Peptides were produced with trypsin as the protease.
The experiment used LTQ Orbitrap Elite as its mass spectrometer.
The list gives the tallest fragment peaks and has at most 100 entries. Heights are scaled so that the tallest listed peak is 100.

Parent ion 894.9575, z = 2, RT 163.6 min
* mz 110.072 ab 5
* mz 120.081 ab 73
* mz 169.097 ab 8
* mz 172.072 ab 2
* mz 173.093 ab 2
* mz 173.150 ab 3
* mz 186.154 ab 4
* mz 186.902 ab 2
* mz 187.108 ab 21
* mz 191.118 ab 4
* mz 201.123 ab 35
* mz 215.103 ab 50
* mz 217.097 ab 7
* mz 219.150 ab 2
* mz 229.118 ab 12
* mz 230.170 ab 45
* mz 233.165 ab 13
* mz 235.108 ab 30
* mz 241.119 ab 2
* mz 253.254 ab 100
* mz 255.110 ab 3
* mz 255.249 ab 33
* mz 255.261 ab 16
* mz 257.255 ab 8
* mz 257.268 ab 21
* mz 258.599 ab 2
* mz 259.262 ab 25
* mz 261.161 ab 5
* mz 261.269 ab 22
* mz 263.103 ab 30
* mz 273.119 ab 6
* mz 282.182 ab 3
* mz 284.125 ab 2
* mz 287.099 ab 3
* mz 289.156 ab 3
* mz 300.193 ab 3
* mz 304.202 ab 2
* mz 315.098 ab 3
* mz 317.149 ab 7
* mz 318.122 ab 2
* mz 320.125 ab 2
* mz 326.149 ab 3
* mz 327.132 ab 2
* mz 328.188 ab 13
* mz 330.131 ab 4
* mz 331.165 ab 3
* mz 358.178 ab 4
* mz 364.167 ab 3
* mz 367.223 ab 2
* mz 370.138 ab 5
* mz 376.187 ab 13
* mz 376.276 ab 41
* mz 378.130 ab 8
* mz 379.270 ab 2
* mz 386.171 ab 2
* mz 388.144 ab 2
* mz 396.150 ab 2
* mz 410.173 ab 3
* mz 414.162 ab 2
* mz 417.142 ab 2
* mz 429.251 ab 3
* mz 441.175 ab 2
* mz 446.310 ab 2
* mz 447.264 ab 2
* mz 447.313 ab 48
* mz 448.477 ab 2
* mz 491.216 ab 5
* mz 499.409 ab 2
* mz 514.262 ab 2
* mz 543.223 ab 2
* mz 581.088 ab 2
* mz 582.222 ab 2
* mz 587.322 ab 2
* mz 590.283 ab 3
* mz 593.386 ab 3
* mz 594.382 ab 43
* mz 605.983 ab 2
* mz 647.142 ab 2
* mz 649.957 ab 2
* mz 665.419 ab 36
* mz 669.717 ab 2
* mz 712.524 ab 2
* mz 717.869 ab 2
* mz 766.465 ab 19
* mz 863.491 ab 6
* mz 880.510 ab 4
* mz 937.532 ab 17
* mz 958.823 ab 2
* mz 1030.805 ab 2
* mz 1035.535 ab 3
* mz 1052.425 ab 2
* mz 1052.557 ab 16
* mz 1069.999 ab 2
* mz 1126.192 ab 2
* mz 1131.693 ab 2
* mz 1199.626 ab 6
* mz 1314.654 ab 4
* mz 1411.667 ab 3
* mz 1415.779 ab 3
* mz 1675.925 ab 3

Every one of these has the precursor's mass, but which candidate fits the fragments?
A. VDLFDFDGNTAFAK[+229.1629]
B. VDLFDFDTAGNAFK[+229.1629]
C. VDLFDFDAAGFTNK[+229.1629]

VDLFDFDGNTAFAK[+229.1629] (A). Count of matched b and y ions: 13 for A, 9 for B and 8 for C.

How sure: confident, 99%
Matched peaks: immonium F (120.081); internal-GN (172.072); internal-TA (173.093); a2+ (187.108); internal-DL-CO (201.123); b2+ (215.103); internal-DL (229.118); whole tag (230.170); internal-LF-CO (233.165); internal-FD-CO (235.108); internal-GNT-H2O (255.110); internal-LF (261.161); internal-FD (263.103); internal-GNT (273.119); internal-DGN (287.099); a3+ (300.193); internal-FDG (320.125); b3+ (328.188); internal-DLF (376.187); y1+ (376.276); internal-DFD (378.130); internal-DGNT (388.144); internal-FDF (410.173); y2+ (447.313); internal-DLFD (491.216); b5+ (590.283); y3+ (594.382); y4+ (665.419); y5+ (766.465); y6-NH3+ (863.491); y6+ (880.510); y7+ (937.532); y8-NH3+ (1035.535); y8+ (1052.557); y9+ (1199.626); y10+ (1314.654)